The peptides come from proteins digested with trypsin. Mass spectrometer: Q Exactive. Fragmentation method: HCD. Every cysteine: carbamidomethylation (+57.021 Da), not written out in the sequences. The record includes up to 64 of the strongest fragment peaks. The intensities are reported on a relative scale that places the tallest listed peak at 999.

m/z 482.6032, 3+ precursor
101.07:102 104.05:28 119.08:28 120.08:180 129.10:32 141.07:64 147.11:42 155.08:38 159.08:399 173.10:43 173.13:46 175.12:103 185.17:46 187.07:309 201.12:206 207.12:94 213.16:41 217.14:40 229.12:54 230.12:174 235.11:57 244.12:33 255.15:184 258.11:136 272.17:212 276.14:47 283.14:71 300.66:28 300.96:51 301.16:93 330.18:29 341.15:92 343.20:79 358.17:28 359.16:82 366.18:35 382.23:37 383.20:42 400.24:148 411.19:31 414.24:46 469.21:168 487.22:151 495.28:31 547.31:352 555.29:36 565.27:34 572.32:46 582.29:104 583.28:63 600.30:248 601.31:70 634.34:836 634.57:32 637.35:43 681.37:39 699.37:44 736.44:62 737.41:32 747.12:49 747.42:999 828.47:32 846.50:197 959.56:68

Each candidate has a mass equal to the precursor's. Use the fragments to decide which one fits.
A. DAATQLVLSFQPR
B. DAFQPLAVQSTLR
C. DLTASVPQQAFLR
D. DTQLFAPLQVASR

Option A. Matched b and y ions stand at 14 for A, 2 for B, 1 for C and 1 for D.

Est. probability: 99%
Assigned peaks: 175.12 (y1), 272.17 (y2), 400.24 (y3), 547.31 (y4), 634.34 (y5), 747.42 (y6), 846.50 (y7), 959.56 (y8), 187.07 (b2), 258.11 (b3), 359.16 (b4), 487.22 (b5), 600.30 (b6), 699.37 (b7), 255.15 (y2-NH3), 383.20 (y3-NH3), 828.47 (y7-H2O), 341.15 (b4-H2O), 469.21 (b5-H2O), 582.29 (b6-H2O), 583.28 (b6-NH3), 681.37 (b7-H2O), 159.08 (a2), 230.12 (a3), 155.08 (int(AT-H2O)), 173.10 (int(AT)), 173.13 (int(LS-CO)), 185.17 (int(LV-CO)), 201.12 (int(LS)), 207.12 (int(SF-CO)), 213.16 (int(LV)), 235.11 (int(SF)), 276.14 (int(FQ)), 283.14 (int(ATQ-H2O)), 301.16 (int(ATQ)), 343.20 (int(TQL)), 414.24 (int(ATQL)), 101.07 (imm. Q), 120.08 (imm. F)